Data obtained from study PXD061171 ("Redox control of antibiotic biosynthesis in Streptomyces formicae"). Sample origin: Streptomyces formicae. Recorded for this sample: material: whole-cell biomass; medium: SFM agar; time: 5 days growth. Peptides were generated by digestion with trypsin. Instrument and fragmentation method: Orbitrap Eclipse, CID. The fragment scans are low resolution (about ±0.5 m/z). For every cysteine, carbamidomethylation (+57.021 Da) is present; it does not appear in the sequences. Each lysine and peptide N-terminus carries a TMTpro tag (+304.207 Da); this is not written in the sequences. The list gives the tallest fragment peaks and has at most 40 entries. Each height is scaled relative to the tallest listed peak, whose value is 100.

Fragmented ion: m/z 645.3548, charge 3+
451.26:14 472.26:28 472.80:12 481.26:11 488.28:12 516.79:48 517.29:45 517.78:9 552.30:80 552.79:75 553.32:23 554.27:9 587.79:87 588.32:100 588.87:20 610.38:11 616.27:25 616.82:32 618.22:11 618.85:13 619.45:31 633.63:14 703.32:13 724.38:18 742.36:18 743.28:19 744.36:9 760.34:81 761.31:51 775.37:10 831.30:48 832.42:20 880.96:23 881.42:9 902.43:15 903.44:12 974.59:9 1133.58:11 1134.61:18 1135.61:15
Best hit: ELDLSVAAAGNTDVVR [0.90]
Mods: only the fixed ones | Chemical formula: C76[13C]7H141N21[15N]2O29 | Calculated mass: 1933.0441 Da | Mass error: -0.8 ppm | Explained intensity: 44% | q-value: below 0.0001 | Protein: Uncharacterized protein (KY5_3264, A0A291Q9I1) | Location: 40-55 | Observed mass: 1933.043 Da | Order not fixed by the main ion series: E1-L4, S5-A7, N11-T12, D13-R16
Peaks accounted for:
- y4+, 488.28
- b8++, 552.30
- b9++, 588.32
- b10++, 616.82
- y6+, 703.32
- y7-NH3+, 743.28
- y7-NH3+ M+1, 744.36
- y7+, 760.34
- y7+ M+1, 761.31
- b4+, 775.37
- y8+, 831.30
- y8+ M+1, 832.42
- y9+, 902.43